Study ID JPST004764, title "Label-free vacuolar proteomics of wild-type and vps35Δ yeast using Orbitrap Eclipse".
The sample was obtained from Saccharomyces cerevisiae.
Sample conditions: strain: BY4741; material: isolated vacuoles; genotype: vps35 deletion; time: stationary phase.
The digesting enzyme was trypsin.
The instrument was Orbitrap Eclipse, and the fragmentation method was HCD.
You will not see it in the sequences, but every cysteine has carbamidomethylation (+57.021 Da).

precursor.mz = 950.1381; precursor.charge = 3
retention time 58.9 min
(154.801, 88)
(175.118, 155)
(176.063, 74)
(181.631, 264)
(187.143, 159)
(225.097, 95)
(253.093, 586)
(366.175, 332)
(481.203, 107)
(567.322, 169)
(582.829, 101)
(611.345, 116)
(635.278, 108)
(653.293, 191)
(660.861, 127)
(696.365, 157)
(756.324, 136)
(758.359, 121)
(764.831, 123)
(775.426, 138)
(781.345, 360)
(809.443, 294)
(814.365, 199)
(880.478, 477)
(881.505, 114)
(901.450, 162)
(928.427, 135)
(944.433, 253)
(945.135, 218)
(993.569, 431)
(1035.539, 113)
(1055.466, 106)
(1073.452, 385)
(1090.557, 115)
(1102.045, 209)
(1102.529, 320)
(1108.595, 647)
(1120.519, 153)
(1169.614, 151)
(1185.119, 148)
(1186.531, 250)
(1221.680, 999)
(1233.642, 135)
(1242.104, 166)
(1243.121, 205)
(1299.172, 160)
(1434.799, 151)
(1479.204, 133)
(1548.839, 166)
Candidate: DHIDTAQYELNNNVLDLALETYRK [0.99]
Chemical formula: C124H194N34O43 | Calculated mass: 2847.4039 Da | Mass error: -4.0 ppm | Share of listed intensity explained: 63% | Bonds covered: 17 of 23 | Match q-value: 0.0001 | Neutral mass: 2847.392 Da | Stretches of unproven order: D1-H2, T5-A6, Y8-E9, T21-K24
Annotated peaks:
a2: 225.097
b2: 253.093
b3: 366.175
b4: 481.203
y4: 567.322
y10(2+): 611.345
b6-H2O: 635.278
b6: 653.293
y5: 696.365
b13-NH3(2+): 756.324
b13(2+): 764.831
b7: 781.345
y6: 809.443
b14(2+): 814.365
y7: 880.478
b16(2+): 928.427
y8: 993.569
b9: 1073.452
y9: 1108.595
b10: 1186.531
y10: 1221.680
y21(2+): 1242.104
y12: 1434.799
y13: 1548.839